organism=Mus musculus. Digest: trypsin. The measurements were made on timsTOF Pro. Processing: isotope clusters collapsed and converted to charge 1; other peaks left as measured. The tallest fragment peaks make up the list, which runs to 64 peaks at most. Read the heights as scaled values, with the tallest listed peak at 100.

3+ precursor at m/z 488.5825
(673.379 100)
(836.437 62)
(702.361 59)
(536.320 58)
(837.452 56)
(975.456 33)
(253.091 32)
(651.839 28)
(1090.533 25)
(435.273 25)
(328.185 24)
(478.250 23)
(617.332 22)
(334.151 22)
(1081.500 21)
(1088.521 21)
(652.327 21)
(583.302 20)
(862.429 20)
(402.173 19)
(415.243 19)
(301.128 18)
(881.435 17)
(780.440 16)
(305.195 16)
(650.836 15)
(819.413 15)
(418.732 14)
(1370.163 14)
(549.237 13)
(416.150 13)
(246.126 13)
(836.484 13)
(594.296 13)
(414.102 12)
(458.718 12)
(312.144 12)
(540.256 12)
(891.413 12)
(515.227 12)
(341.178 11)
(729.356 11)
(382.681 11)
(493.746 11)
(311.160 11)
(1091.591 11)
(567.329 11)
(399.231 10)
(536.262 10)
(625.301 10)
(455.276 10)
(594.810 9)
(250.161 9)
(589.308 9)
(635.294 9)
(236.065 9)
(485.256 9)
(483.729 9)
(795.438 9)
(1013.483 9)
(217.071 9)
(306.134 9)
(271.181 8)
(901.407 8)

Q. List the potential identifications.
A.
* YLVDHYHTFLR: confident

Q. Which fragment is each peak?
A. y2-NH3 at 271.181; y5-H2O++ at 328.185; int(YHT) at 402.173; y6++ at 418.732; y3 at 435.273; y7-H2O++ at 478.250; int(VDHY) at 515.227; y8-NH3++ at 536.262; y4 at 536.320; y9++ at 594.296; y10++ at 650.836; y5 at 673.379; y6-NH3 at 819.413; y6 at 836.437; y8 at 1088.521

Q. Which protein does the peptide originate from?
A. Transmembrane protein 254 (Tmem254, P0DN89), residues 52 to 62.

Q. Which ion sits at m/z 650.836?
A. Peak at m/z 650.836, assigned y10++: the last 10 residues (LVDHYHTFLR), charge 2+.